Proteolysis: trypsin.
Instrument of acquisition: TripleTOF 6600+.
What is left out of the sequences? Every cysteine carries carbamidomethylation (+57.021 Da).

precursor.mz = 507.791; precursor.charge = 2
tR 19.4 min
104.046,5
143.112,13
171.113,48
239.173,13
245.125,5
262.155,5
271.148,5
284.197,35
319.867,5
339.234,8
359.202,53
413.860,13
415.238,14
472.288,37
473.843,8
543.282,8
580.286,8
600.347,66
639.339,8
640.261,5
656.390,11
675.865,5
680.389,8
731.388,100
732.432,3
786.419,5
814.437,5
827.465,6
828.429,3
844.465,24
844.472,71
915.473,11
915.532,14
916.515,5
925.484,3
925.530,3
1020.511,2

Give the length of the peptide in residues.
It has 9 residues.

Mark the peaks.
b2+ (171.11), y2-NH3+ (245.13), y2+ (262.16), b3+ (284.20), y3+ (359.20), b4+ (415.24), y4+ (472.29), y5+ (600.35), y6+ (731.39), y7+ (844.47)

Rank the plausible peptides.
VALMQIPSR
Confidence: 0.99

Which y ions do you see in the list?
y2, y3, y4, y5, y6 and y7.

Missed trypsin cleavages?
Count: 0.

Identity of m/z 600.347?
m/z 600.347 = y5+; the last 5 residues (QIPSR), charge 1+.